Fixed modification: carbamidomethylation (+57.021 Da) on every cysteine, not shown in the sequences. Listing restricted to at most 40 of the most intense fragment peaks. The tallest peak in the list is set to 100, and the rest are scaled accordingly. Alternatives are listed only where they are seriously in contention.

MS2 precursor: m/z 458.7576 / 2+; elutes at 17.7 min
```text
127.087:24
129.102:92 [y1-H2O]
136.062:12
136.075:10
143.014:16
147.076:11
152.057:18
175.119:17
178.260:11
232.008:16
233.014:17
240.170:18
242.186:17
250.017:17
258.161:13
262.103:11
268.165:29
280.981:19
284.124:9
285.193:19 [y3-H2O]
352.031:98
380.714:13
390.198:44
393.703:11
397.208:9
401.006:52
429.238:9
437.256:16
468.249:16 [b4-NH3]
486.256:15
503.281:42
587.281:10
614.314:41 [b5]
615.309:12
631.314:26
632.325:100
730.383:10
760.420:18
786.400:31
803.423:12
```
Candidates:
1) KDIQEGVK, probability 55%
Precursor neutral mass: 915.501 Da

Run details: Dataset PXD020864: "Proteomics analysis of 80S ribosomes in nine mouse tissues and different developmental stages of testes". This one is from Mus musculus. Sample conditions: material: liver; time: adult; extract: 80S ribosome (monosome) proteins. The protease here was trypsin. Spectra were acquired by HCD fragmentation; the instrument was Orbitrap Fusion Lumos.